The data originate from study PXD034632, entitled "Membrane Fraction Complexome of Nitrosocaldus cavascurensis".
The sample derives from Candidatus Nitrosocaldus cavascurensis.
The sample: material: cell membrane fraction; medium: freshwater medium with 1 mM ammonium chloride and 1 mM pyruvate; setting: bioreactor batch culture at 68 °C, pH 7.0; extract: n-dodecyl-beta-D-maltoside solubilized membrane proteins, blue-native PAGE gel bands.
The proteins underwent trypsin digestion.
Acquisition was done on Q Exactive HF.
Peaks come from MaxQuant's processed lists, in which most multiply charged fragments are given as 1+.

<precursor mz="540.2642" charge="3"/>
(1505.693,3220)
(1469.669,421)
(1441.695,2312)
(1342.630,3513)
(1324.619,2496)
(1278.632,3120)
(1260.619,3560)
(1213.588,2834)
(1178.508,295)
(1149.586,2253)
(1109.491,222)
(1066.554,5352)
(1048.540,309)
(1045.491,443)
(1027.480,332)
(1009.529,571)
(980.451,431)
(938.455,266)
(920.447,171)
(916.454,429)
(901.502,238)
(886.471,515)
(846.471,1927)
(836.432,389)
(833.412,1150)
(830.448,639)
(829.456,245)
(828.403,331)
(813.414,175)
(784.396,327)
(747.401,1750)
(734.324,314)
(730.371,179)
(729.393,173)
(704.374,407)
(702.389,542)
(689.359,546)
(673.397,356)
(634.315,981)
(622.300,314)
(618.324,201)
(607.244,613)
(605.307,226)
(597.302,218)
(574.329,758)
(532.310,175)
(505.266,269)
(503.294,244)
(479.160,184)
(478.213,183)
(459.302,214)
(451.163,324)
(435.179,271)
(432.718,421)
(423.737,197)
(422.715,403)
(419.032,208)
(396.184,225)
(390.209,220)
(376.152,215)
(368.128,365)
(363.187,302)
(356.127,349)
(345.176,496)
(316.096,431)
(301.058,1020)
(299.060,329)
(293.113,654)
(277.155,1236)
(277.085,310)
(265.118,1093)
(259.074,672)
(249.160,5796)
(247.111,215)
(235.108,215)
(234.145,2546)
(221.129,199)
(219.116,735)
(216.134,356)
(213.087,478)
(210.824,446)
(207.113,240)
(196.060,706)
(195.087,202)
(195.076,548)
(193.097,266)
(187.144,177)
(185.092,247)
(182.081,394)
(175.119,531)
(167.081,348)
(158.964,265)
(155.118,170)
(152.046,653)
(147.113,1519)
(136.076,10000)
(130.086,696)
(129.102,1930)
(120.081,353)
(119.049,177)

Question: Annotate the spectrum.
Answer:
y1-H2O: 129.10
y1-NH3: 130.09
immonium Y: 136.08
y1: 147.11
y2-H2O: 216.13
y2: 234.15
a2: 249.16
int. EM[Oxidation]-H2O: 259.07
int. YE-CO: 265.12
int. EM[Oxidation]: 277.09
b2: 277.16
int. YE: 293.11
y3-H2O: 345.18
y3: 363.19
int. M[Oxidation]GY: 368.13
y7++: 423.74
y4: 478.21
y8++: 505.27
y5: 634.32
y6-H2O: 729.39
y6-NH3: 730.37
y6: 747.40
y7: 846.47
y8: 1009.53
y9-H2O: 1048.54
y9: 1066.55
y10-CH4SO: 1149.59
y10: 1213.59
y11-CH4SO: 1278.63
y11-H2O: 1324.62
y11: 1342.63
y12-CH4SO: 1441.70
y12: 1505.69

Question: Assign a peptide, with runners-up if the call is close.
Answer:
1. LYEM[Oxidation]GYVIRDESK	near certain, 99%

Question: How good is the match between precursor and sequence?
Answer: Theory gives m/z 540.2642; the error is then -0.1 ppm.

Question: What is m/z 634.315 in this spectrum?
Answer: m/z 634.315 is identified as y5, representing the last 5 residues (RDESK), charge 1+.